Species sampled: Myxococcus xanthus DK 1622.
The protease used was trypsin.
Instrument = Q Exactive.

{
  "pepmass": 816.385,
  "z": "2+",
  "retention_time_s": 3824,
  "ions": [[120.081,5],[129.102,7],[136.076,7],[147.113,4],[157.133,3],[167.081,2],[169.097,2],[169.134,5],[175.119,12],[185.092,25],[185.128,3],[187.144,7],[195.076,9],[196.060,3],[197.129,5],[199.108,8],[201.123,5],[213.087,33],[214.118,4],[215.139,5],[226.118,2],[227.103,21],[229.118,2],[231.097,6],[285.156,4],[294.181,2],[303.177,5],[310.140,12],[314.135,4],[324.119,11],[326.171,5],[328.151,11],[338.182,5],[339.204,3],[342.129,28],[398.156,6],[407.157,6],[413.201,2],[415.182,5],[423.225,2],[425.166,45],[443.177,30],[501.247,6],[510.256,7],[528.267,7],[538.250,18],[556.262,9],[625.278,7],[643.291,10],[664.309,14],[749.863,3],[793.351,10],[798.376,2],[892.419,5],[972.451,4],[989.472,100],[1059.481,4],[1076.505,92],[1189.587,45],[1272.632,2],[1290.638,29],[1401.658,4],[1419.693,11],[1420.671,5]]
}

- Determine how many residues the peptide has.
  Number of residues: 13.

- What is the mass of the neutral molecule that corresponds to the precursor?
  Computed: 1630.755 Da. Method: (m/z − 1.00728) × 2.

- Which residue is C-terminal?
  Arginine, written R.

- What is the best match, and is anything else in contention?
  DPETLSPVEYYYR
Probability: 0.99

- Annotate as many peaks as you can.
  y1 at 175.119, y2 at 338.182, y3 at 501.247, y4 at 664.309, y5 at 793.351, y6 at 892.419, y7 at 989.472, y8 at 1076.505, y9 at 1189.587, y10 at 1290.638, b2 at 213.087, b3 at 342.129, b4 at 443.177, b5 at 556.262, b6 at 643.291, y7-NH3 at 972.451, y8-NH3 at 1059.481, y10-H2O at 1272.632, y11-H2O at 1401.658, y12-H2O(2+) at 749.863, b2-H2O at 195.076, b3-H2O at 324.119, b4-H2O at 425.166, b5-H2O at 538.250, b6-H2O at 625.278, a2 at 185.092, a3 at 314.135, a4 at 415.182, a5 at 528.267, internal PV-CO at 169.134, internal TL-CO at 187.144, internal PV at 197.129, internal PE-CO at 199.108, internal LS at 201.123, internal TL at 215.139, internal PE at 227.103, internal VE at 229.118, internal ET at 231.097, internal PET-H2O at 310.140, internal PVE at 326.171, internal PET at 328.151, internal SPVE at 413.201, imm. Y at 136.076

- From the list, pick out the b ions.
  b2, b3, b4, b5 and b6.

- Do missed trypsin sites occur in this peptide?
  Zero.